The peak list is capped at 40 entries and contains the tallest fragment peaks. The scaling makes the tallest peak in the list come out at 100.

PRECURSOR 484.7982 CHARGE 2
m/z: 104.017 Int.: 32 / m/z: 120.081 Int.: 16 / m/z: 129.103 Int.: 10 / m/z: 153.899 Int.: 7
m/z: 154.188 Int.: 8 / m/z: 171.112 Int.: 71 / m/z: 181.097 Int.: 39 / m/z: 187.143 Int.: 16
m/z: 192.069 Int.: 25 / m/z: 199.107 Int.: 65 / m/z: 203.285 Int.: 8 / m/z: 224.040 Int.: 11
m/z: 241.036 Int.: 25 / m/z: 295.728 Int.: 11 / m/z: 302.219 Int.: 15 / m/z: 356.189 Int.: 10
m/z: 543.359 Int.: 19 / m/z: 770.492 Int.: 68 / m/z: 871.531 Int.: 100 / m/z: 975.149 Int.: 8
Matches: {"PTINQLIR[Methyl]": "strong, 85%", "something unlisted": "very weak, 15%"}
PTMs: methylation on R8
Calculated monoisotopic mass: 967.5815 Da
Error: +0.4 ppm
Cleavages seen: 4 of 7
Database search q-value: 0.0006
Source protein: Small ribosomal subunit protein uS12 (rpsL, P21472)
Observed mass: 967.582 Da
Residues whose order the peaks leave open: I3-N4, Q5-L6, I7-R8
Assigned peaks:
302.219 y2
543.359 y4
770.492 y6
871.531 y7
199.107 b2
181.097 b2-H2O
171.112 a2
356.189 internal INQ

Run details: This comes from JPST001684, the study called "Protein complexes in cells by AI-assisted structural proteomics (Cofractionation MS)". The sample was obtained from Bacillus subtilis subsp. subtilis str. 168. Sample conditions: strain: 168. Peptides were produced with trypsin as the protease. Run on Q Exactive.